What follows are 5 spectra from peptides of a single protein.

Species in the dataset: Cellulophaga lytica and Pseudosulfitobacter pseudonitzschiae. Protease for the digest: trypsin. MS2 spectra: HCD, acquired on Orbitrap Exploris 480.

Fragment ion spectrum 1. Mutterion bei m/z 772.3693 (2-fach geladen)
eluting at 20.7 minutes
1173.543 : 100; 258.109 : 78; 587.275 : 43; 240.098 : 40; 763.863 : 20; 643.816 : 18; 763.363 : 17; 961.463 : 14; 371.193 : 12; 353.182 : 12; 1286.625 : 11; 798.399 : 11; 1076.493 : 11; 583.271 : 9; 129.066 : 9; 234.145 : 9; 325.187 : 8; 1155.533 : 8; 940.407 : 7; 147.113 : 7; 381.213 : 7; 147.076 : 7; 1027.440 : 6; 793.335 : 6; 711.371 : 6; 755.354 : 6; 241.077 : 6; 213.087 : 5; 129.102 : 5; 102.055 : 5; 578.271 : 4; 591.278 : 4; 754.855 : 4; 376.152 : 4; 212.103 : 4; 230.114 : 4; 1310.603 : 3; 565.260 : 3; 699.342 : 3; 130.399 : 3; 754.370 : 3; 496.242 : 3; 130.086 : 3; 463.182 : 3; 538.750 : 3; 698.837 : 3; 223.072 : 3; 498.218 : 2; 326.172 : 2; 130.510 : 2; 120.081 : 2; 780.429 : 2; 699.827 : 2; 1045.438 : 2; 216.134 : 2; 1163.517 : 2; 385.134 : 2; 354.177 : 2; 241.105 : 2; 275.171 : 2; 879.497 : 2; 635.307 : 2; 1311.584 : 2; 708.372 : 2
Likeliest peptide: EQLPDYSKSDFSK (confidence 99%)
Peak annotations: 102.055 -> a1 | 120.081 -> imm F | 129.102 -> y1-H2O | 130.086 -> y1-NH3 | 147.113 -> y1 | 213.087 -> PD internal | 216.134 -> y2-H2O | 230.114 -> a2 | 234.145 -> y2 | 240.098 -> b2-H2O | 258.109 -> b2 | 326.172 -> LPD internal | 353.182 -> b3-H2O | 371.193 -> b3 | 376.152 -> PDY internal | 381.213 -> y3 | 463.182 -> PDYS internal | 496.242 -> y4 | 538.750 -> y9 2+ | 565.260 -> b5-H2O | 578.271 -> y10-H2O 2+ | 583.271 -> b5 | 587.275 -> y10 2+ | 591.278 -> PDYSK internal | 635.307 -> y11-NH3 2+ | 643.816 -> y11 2+ | 698.837 -> y12-H2O 2+ | 699.342 -> y12-H2O 2+ 13C | 711.371 -> y6 | 763.363 -> parent-H2O 2+ | 763.863 -> parent-H2O 2+ 13C | 798.399 -> y7 | 961.463 -> b8 | 1076.493 -> y9 | 1155.533 -> y10-H2O | 1163.517 -> b10 | 1173.543 -> y10 | 1286.625 -> y11

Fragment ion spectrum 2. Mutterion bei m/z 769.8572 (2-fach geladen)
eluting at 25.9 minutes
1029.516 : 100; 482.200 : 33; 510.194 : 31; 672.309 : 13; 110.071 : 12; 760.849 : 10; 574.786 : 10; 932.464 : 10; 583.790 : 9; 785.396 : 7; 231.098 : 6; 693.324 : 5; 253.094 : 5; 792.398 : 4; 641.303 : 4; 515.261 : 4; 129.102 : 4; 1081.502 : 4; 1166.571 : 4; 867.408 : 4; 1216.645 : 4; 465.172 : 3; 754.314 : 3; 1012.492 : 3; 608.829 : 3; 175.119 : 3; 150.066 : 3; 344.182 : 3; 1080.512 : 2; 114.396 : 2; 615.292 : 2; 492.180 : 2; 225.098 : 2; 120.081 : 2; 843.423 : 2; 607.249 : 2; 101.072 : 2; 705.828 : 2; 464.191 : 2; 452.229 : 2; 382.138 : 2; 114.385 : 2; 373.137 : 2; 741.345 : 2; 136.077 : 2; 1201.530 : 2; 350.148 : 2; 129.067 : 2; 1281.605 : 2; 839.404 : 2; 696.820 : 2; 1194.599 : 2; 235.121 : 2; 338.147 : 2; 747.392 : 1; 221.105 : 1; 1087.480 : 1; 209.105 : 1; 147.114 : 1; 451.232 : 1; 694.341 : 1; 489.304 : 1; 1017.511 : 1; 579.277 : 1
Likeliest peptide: GAEDHPFLGYNYR (confidence 99%)
Peak annotations: 101.072 -> a2 | 110.071 -> imm H | 120.081 -> imm F | 129.067 -> b2 | 136.077 -> imm Y | 175.119 -> y1 | 225.098 -> DH-CO internal | 235.121 -> HP internal | 253.094 -> DH internal | 350.148 -> DHP internal | 373.137 -> b4 | 382.138 -> EDH internal | 452.229 -> y3 | 482.200 -> a5 | 492.180 -> b5-H2O | 510.194 -> b5 | 515.261 -> y8 2+ | 583.790 -> y9 2+ | 607.249 -> b6 | 615.292 -> y4 | 641.303 -> y10 2+ | 672.309 -> y5 | 696.820 -> y11-H2O 2+ | 705.828 -> y11 2+ | 741.345 -> y12 2+ | 754.314 -> b7 | 760.849 -> parent-H2O 2+ | 785.396 -> y6 | 839.404 -> a8 | 867.408 -> b8 | 932.464 -> y7 | 1012.492 -> y8-NH3 | 1029.516 -> y8 | 1087.480 -> b10 | 1166.571 -> y9 | 1201.530 -> b11 | 1281.605 -> y10

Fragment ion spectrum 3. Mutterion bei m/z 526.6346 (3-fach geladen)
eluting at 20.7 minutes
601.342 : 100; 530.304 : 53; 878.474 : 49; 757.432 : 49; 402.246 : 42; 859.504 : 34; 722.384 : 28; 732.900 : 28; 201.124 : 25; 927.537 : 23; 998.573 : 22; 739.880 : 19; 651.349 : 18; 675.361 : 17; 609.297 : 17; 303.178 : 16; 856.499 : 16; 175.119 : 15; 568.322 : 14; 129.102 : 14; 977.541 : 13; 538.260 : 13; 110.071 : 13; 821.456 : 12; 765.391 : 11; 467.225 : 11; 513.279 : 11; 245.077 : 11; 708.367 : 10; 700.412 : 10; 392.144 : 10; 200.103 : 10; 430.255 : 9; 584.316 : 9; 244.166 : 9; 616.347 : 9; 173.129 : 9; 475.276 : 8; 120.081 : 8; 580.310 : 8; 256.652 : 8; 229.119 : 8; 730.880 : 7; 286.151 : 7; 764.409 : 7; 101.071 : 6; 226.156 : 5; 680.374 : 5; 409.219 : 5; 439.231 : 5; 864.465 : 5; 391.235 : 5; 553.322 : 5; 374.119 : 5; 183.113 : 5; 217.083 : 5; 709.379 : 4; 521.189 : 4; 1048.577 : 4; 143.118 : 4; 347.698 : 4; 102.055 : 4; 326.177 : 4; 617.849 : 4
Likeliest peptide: ISELHAAVGVAQVQR (confidence 90%)
Peak annotations: 101.071 -> imm Q | 102.055 -> imm E | 110.071 -> imm H | 173.129 -> a2 | 175.119 -> y1 | 183.113 -> b2-H2O | 200.103 -> AQ internal | 201.124 -> b2 | 217.083 -> SE internal | 286.151 -> y2-NH3 | 303.178 -> y2 | 326.177 -> b6 2+ | 402.246 -> y3 | 467.225 -> SELH internal | 513.279 -> y4-NH3 | 530.304 -> y4 | 568.322 -> y11 2+ | 580.310 -> b5 | 584.316 -> y5-NH3 | 601.342 -> y5 | 616.347 -> y12-NH3 2+ | 651.349 -> b6 | 680.374 -> y13-H2O 2+ | 700.412 -> y6 | 722.384 -> b7 | 732.900 -> y14 2+ | 757.432 -> y7 | 821.456 -> b8 | 856.499 -> y8 | 878.474 -> b9 | 927.537 -> y9 | 977.541 -> b10 | 998.573 -> y10 | 1048.577 -> b11

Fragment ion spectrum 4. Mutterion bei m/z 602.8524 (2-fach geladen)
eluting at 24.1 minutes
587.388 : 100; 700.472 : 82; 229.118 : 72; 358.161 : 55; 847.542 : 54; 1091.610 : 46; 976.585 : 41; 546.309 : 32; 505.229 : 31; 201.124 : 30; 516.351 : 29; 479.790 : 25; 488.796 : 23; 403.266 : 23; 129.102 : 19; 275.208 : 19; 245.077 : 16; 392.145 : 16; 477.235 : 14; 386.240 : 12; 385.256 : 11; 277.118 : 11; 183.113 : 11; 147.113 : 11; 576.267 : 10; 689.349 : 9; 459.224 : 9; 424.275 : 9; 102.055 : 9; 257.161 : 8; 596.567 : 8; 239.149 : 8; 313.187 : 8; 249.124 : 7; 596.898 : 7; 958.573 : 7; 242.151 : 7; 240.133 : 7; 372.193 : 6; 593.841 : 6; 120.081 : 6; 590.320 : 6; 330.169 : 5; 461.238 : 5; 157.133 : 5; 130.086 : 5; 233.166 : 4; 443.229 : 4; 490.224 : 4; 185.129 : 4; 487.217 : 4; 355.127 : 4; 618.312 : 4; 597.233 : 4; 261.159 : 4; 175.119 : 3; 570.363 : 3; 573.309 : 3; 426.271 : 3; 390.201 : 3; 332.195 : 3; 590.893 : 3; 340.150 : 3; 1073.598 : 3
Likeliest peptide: LDEFIAIQKK (confidence 99%)
Peak annotations: 102.055 -> imm E | 120.081 -> imm F | 129.102 -> y1-H2O | 130.086 -> y1-NH3 | 147.113 -> y1 | 157.133 -> IA-CO internal | 185.129 -> IA internal | 201.124 -> a2 | 229.118 -> b2 | 233.166 -> FI-CO internal | 242.151 -> IQ internal | 245.077 -> DE internal | 249.124 -> EF-CO internal | 257.161 -> QK internal | 261.159 -> FI internal | 275.208 -> y2 | 277.118 -> EF internal | 313.187 -> AIQ internal | 330.169 -> a3 | 332.195 -> FIA internal | 340.150 -> b3-H2O | 358.161 -> b3 | 372.193 -> EFI-H2O internal | 385.256 -> y3-H2O | 386.240 -> y3-NH3 | 390.201 -> EFI internal | 392.145 -> DEF internal | 403.266 -> y3 | 424.275 -> y7 2+ | 426.271 -> IAIQ internal | 461.238 -> EFIA internal | 477.235 -> a4 | 479.790 -> y8-H2O 2+ | 487.217 -> b4-H2O | 488.796 -> y8 2+ | 505.229 -> b4 | 516.351 -> y4 | 546.309 -> y9 2+ | 570.363 -> y5-NH3 | 587.388 -> y5 | 590.320 -> a5 | 593.841 -> parent-H2O 2+ | 618.312 -> b5 | 689.349 -> b6 | 700.472 -> y6 | 847.542 -> y7 | 958.573 -> y8-H2O | 976.585 -> y8 | 1073.598 -> y9-H2O | 1091.610 -> y9

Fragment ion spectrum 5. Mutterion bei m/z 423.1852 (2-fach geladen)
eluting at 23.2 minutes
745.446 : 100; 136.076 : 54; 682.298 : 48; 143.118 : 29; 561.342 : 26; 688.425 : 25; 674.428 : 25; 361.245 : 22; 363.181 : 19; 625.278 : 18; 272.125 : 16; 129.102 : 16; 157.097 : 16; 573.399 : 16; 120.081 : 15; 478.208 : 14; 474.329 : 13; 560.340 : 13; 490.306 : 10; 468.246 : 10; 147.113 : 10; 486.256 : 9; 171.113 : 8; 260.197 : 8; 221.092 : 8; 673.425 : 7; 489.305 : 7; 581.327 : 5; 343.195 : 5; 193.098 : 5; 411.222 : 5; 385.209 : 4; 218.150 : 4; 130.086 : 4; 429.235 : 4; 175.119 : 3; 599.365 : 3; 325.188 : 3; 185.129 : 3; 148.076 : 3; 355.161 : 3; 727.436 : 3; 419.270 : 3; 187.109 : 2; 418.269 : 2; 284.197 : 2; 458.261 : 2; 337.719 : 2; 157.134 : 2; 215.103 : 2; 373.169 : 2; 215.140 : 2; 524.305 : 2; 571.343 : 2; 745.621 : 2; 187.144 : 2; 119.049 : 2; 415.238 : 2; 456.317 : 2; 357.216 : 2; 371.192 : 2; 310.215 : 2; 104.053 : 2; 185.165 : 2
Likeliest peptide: YGFDGMR (confidence 99%)
Peak annotations: 104.053 -> imm M | 120.081 -> imm F | 136.076 -> imm Y | 175.119 -> y1 | 193.098 -> a2 | 221.092 -> b2 | 363.181 -> y3 | 478.208 -> y4 | 625.278 -> y5 | 682.298 -> y6
Another precursor seems to contribute: GIIAASLAK (2+, m/z 422.27): 147.113 -> y1 | 171.113 -> b2 | 218.150 -> y2 | 284.197 -> b3 | 418.269 -> y4 | 489.305 -> y5 | 560.340 -> y6 | 673.425 -> y7

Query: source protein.
Glutamine--scyllo-inositol transaminase (Celly_3038, F0RDB3, Cellulophaga lytica).

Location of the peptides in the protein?
YGFDGMR (27-33), GAEDHPFLGYNYR (223-235), ISELHAAVGVAQVQR (236-250), LDEFIAIQKK (251-260), EQLPDYSKSDFSK (348-360).

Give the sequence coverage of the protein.
58/397 residues (15%).